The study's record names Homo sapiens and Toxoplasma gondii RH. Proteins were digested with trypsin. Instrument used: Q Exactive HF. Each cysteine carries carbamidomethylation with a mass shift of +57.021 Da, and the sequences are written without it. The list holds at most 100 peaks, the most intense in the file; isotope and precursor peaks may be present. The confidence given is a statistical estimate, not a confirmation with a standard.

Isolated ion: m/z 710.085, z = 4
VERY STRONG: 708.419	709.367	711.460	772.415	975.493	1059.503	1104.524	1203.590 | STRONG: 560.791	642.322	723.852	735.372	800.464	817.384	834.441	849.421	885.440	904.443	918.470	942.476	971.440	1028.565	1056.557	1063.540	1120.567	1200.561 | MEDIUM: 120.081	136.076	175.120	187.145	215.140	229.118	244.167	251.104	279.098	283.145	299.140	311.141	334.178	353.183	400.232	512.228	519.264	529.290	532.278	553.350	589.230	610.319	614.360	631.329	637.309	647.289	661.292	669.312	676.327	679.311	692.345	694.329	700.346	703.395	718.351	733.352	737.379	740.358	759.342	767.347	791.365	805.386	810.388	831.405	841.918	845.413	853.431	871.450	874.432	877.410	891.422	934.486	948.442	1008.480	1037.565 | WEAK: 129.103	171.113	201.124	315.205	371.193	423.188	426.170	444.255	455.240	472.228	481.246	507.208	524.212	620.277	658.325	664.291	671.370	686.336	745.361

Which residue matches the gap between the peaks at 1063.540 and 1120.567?
The residue matching the gap of 57.027 is glycine (G), residue mass 57.021.

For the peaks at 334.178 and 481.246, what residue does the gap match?
Delta = 147.068; match: phenylalanine (F) (residue mass 147.068).

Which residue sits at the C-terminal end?
Arginine, R.

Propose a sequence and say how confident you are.
VAYFYDPDIGSYYYGPGHPM[Oxidation]KPQR
Match confidence: confident, 99%

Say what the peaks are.
772.415 y6, 708.419 y6-CH4SO, 642.322 y11^2, 1120.567 y10, 560.791 y10^2, 723.852 y12^2, 1063.540 y9, 610.319 y11-CH4SO^2, 845.413 y15-CH4SO^2, 136.076 imm Y, 877.410 y15^2, 759.342 b6, 532.278 y9^2, 334.178 b3, 805.386 y13^2, 175.120 y1, 120.081 imm F, 400.232 y3, 171.113 b2, 481.246 b4, 455.240 y7^2

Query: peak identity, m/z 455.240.
The identity of the m/z 455.240 peak is y7^2: the last 7 residues (HPMKPQR), charge 2+.

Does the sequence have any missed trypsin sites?
Missed sites: 0.

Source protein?
Histone deacetylase (BN1205_068190, A0A0F7V6N9, Toxoplasma gondii), residues 10 to 33.

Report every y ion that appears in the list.
y1, y3, y6, y7, y9, y10, y11, y12, y13 and y15.